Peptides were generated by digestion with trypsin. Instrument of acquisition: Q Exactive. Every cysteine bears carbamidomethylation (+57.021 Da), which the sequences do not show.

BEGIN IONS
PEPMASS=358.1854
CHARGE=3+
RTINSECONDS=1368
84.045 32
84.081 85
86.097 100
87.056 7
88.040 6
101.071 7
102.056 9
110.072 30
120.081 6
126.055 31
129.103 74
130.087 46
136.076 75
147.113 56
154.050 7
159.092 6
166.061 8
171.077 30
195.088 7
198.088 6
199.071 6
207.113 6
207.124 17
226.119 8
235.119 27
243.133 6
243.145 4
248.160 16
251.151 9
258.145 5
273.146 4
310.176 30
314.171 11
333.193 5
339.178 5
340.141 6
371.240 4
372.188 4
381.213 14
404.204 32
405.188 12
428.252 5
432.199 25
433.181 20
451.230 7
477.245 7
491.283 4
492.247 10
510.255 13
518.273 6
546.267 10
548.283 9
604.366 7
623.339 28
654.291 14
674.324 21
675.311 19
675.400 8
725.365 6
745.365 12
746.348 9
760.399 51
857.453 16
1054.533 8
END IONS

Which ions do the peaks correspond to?
147.113 (y1 +K) | 310.176 (y2 +Y) | 381.213 (y3 +A) | 510.255 (y4 +E) | 623.339 (y5 +L) | 760.399 (y6 +H) | 857.453 (y7 +P) | 129.103 (y1-H2O) | 130.087 (y1-NH3) | 492.247 (y4-H2O) | 372.188 (y6-NH3++) | 198.088 (b2-H2O) | 199.071 (b2-NH3) | 432.199 (b4-H2O) | 433.181 (b4-NH3) | 546.267 (b5-NH3) | 273.146 (b5-H2O++) | 674.324 (b6-H2O) | 675.311 (b6-NH3) | 745.365 (b7-H2O) | 746.348 (b7-NH3) | 101.071 (a1) | 207.124 (internal PH-CO) | 235.119 (internal PH) | 243.133 (internal LE) | 251.151 (internal HL) | 314.171 (internal LEA) | 451.230 (internal HLEA) | 477.245 (internal PHLE) | 548.283 (internal PHLEA) | 84.045 (imm E-H2O) | 84.081 (imm K-NH3) | 86.097 (imm L/I) | 102.056 (imm E) | 110.072 (imm H) | 136.076 (imm Y)

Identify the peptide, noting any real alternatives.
{"QSPHLEAYK": 0.99}